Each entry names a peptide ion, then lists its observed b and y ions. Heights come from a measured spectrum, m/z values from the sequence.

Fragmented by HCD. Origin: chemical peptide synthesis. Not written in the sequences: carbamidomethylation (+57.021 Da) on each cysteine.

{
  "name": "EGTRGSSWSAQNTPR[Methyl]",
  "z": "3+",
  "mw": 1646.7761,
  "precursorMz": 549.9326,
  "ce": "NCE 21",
  "Mz": [629.337,700.374,787.406,574.260,315.172,474.712,861.385,350.690,387.235,394.206,510.231,1019.454,286.187,948.417,431.196,681.805,631.281,675.306,588.274,189.135,251.143],
  "I": [100.0,52.0,46.0,45.0,39.0,38.0,38.0,37.0,34.0,30.0,28.0,27.0,26.0,25.0,22.0,20.0,16.0,11.0,3.0,2.0,2.0],
  "ion": ["y5","y6","y7","b11++","y5++","b9++","b8","y6++","y3","y7++","b10++","b10","y2","b9","b8++","b13++","b12++","b7","b6","y1","y4++"]
}

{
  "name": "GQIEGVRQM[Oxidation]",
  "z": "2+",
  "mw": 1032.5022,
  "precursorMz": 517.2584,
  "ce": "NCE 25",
  "Mz": [186.087,735.345,848.429,606.303,450.213,424.718,299.171,166.053,549.281,428.214,740.405,868.464,294.112,584.304,368.176],
  "I": [100.0,99.0,81.0,78.0,29.0,27.0,25.0,11.0,9.0,8.0,6.0,6.0,4.0,4.0,2.0],
  "ion": ["b2","y6","y7","y5","y3","y7++","b3","y1","y4","b4","b7","b8","y2","b6","y6++"]
}

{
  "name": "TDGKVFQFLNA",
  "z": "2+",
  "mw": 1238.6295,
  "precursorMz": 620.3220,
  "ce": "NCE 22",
  "Mz": [1036.546,204.098,923.462,575.798,776.394,518.777,462.235,648.335,464.250,317.182,217.082,501.267,1023.562,592.309,739.377,402.198,838.446,388.701,569.798],
  "I": [100.0,78.0,53.0,42.0,39.0,25.0,20.0,20.0,18.0,17.0,15.0,14.0,13.0,11.0,7.0,6.0,3.0,2.0,2.0],
  "ion": ["b9","y2","b8","b10++","b7","b9++","b8++","b6","y4","y3","b2","b5","y9","y5","y6","b4","y7","b7++","y10++"]
}

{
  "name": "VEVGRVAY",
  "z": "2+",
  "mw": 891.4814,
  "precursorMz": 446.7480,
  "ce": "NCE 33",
  "Mz": [664.378,793.420,565.309,229.118,182.081,541.309,711.415,253.118,508.288,640.378],
  "I": [100.0,40.0,31.0,30.0,17.0,3.0,3.0,2.0,2.0,1.0],
  "ion": ["y6","y7","y5","b2","y1","b5","b7","y2","y4","b6"]
}

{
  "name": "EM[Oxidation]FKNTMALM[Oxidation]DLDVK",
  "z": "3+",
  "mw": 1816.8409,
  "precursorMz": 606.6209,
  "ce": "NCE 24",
  "Mz": [736.355,920.476,849.439,589.319,425.223,246.181,771.389,147.113,460.742,969.417,368.681,485.212,767.339,474.292,277.085,361.208,449.694,384.173,541.754,898.380,526.262,672.785,844.906,1051.516,615.272,697.855,1082.501],
  "I": [100.0,59.0,47.0,41.0,40.0,37.0,28.0,23.0,17.0,15.0,14.0,13.0,12.0,11.0,10.0,9.0,9.0,8.0,8.0,7.0,6.0,6.0,5.0,4.0,3.0,3.0,3.0],
  "ion": ["y6","y8","y7","y5","y7++","y2","y13++","y1","y8++","b8","y6++","b8++","b6","y4","b2","y3","b7++","b6++","b9++","b7","y9++","b11++","y14++","y9","b10++","y12++","b9"]
}

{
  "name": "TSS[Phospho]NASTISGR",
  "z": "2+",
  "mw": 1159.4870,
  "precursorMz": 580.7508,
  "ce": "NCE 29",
  "Mz": [620.336,533.304,319.172,691.373,432.257,189.087,175.119,805.416,972.415,232.140],
  "I": [100.0,42.0,35.0,26.0,21.0,18.0,16.0,16.0,16.0,9.0],
  "ion": ["y6","y5","y3","y7","y4","b2","y1","y8","y9","y2"]
}

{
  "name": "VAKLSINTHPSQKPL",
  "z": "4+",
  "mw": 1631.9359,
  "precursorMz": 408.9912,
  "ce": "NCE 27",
  "Mz": [511.963,229.155,667.875,611.333,669.393,335.200,511.275,488.284,499.324,567.817,171.113,357.250,403.730,454.253,572.340,412.292,806.452,132.102,250.166,907.500,1021.543,299.208,468.937,482.782],
  "I": [100.0,86.0,64.0,43.0,42.0,39.0,37.0,36.0,15.0,12.0,7.0,7.0,7.0,7.0,7.0,3.0,3.0,2.0,2.0,2.0,2.0,1.0,1.0,1.0],
  "ion": ["y14+++","y2","y12++","y11++","y6","y6++","y9++","y13+++","b5","y10++","b2","y3","y7++","y8++","y5","b4","y7","y1","b5++","y8","y9","b3","b13+++","b9++"]
}

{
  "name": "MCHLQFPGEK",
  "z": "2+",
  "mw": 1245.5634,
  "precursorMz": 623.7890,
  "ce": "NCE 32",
  "Mz": [430.230,478.253,147.113,429.137,955.500,577.298,558.269,705.357,670.280,817.348,292.078,333.177,542.221,276.155,353.182,1115.530],
  "I": [100.0,67.0,50.0,42.0,38.0,36.0,31.0,30.0,23.0,18.0,17.0,17.0,17.0,7.0,6.0,4.0],
  "ion": ["y4","y8++","y1","b3","y8","y5","y9++","y6","b5","b6","b2","y3","b4","y2","y6++","y9"]
}

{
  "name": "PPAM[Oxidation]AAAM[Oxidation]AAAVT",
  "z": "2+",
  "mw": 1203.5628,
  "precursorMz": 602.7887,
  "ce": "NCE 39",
  "Mz": [626.297,773.332,844.369,555.260,120.066,219.134,484.222,915.406,413.185,986.443,266.150],
  "I": [100.0,64.0,52.0,18.0,16.0,16.0,12.0,12.0,10.0,8.0,6.0],
  "ion": ["b7","b8","b9","b6","y1","y2","b5","b10","b4","b11","b3"]
}

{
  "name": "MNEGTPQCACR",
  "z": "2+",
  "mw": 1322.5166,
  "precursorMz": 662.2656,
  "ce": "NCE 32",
  "Mz": [791.329,949.398,246.091,1078.440,396.168,566.217,175.119,892.376,375.133,694.276,1192.483,335.150,406.187,533.202,432.155,446.692],
  "I": [100.0,31.0,22.0,18.0,15.0,10.0,9.0,8.0,6.0,6.0,6.0,4.0,4.0,3.0,2.0,2.0],
  "ion": ["y6","y8","b2","y9","y6++","y4","y1","y7","b3","y5","y10","y2","y3","b5","b4","y7++"]
}

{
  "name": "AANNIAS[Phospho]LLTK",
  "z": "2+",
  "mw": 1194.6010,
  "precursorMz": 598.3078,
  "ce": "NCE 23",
  "Mz": [712.364,484.251,527.271,248.160,641.327,825.448,147.113,371.167,939.491,413.228,555.289,361.245,1053.534,143.081,257.124],
  "I": [100.0,62.0,57.0,34.0,30.0,24.0,22.0,21.0,20.0,18.0,18.0,13.0,12.0,9.0,7.0],
  "ion": ["y6","b5","y9++","y2","y5","y7","y1","b4","y8","y7++","b6","y3","y9","b2","b3"]
}

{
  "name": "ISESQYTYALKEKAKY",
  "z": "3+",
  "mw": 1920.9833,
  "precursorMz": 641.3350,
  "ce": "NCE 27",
  "Mz": [904.957,861.441,796.920,201.123,689.374,310.176,753.404,607.843,381.213,766.446,950.567,1214.678,509.308,638.351,771.396,879.530,1113.630,557.319,1377.741,182.081,330.166,417.198,475.787],
  "I": [100.0,49.0,38.0,26.0,16.0,10.0,9.0,7.0,5.0,5.0,5.0,5.0,4.0,4.0,4.0,4.0,4.0,3.0,3.0,2.0,2.0,2.0,1.0],
  "ion": ["y15++","y14++","y13++","b2","y11++","y2","y12++","y10++","y3","y6","y8","y10","y4","y5","b13++","y7","y9","y9++","y11","y1","b3","b4","y8++"]
}

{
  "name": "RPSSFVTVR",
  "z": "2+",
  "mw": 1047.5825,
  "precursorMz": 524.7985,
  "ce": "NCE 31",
  "Mz": [892.489,175.119,874.478,775.410,674.362,446.748,795.436,388.208,575.294,708.404,621.372,437.743,474.303],
  "I": [100.0,94.6,43.2,27.0,21.6,16.2,13.5,8.1,8.1,8.1,5.4,2.7,2.7],
  "ion": ["y8","y1","b8","b7","b6","y8++","y7","b7++","b5","y6","y5","b8++","y4"]
}

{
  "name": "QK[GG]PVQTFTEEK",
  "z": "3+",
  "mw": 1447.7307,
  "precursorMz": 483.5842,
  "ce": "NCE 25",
  "Mz": [754.362,506.246,653.314,567.325,276.155,348.195,284.166,882.420,327.161,405.198,695.383,371.204,147.113,377.685,398.719,539.774,796.431,441.714],
  "I": [100.0,50.0,44.0,21.0,17.0,13.0,10.0,9.0,8.0,8.0,8.0,6.0,5.0,5.0,5.0,5.0,5.0,4.0],
  "ion": ["y6","y4","y5","b4","y2","b5++","b4++","y7","y5++","y3","b5","b2","y1","y6++","b6++","y9++","b6","y7++"]
}